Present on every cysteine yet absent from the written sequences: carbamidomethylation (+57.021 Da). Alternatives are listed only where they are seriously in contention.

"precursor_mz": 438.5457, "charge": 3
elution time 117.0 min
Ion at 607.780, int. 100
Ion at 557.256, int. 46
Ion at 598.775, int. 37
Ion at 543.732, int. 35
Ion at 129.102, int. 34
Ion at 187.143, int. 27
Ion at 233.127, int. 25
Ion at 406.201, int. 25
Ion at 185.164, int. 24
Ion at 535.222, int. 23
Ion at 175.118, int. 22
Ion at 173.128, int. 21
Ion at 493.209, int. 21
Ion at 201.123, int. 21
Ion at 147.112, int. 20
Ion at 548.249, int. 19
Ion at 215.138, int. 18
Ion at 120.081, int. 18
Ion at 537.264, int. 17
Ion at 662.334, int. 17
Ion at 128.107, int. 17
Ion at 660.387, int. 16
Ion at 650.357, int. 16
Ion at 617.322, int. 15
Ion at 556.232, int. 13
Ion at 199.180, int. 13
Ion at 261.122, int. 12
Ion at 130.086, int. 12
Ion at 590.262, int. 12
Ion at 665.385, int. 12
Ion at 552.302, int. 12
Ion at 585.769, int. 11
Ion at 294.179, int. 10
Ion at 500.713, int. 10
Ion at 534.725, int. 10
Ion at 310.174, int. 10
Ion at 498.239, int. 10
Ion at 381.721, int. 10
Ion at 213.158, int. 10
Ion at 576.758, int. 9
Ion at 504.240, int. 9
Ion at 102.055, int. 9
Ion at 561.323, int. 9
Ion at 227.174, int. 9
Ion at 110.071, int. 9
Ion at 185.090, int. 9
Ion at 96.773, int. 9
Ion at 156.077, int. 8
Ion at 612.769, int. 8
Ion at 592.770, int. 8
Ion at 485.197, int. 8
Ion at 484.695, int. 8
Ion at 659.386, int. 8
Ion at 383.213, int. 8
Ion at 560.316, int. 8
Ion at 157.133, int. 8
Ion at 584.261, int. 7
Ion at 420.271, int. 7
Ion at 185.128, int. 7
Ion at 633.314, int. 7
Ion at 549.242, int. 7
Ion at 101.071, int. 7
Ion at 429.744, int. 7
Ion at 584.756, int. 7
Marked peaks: 102.055 -> imm(E), 129.102 -> y1-H2O+, 130.086 -> y1-NH3+, 147.112 -> y1+, 173.128 -> a2+, 201.123 -> b2+, 500.713 -> y9++, 548.249 -> y10-H2O++, 557.256 -> y10++, 598.775 -> y11-H2O++, 607.780 -> y11++
Peptide: VTLVSESEGLNK and a calcium ion in place of two protons (+37.947 Da), position not fixed by the fragments (25%)
Observed mass: 1312.615 Da

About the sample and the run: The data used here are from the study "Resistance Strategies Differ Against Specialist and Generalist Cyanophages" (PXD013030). Recorded for this sample: organism: Synechococcus; treatment: cyanophage infection. Protein digestion was performed with trypsin. Measured on Q Exactive (HCD).